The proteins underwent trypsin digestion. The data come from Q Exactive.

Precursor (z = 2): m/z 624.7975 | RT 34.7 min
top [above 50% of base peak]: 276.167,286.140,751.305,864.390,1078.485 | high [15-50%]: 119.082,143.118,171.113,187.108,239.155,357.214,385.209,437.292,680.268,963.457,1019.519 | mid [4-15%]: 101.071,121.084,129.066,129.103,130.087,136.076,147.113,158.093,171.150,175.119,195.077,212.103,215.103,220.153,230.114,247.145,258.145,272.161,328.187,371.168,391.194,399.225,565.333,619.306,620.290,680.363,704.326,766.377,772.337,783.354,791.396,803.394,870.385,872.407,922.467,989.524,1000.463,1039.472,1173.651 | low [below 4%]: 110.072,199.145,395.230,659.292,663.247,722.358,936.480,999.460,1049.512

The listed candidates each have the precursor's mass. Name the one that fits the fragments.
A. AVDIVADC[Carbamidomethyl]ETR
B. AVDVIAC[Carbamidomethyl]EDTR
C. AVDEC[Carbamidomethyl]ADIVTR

Result: B, AVDVIAC[Carbamidomethyl]EDTR.

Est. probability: 99%
Fragment ions:
  143.118 a2
  158.093 y1-17
  171.113 b2
  175.119 y1
  187.108 internal VD-28
  215.103 internal VD
  258.145 a3
  276.167 y2
  286.140 b3
  328.187 internal DVI
  357.214 a4
  385.209 b4
  391.194 y3
  399.225 internal DVIA
  663.247 y5-17
  680.268 y5
  751.305 y6
  864.390 y7
  963.457 y8
  1078.485 y9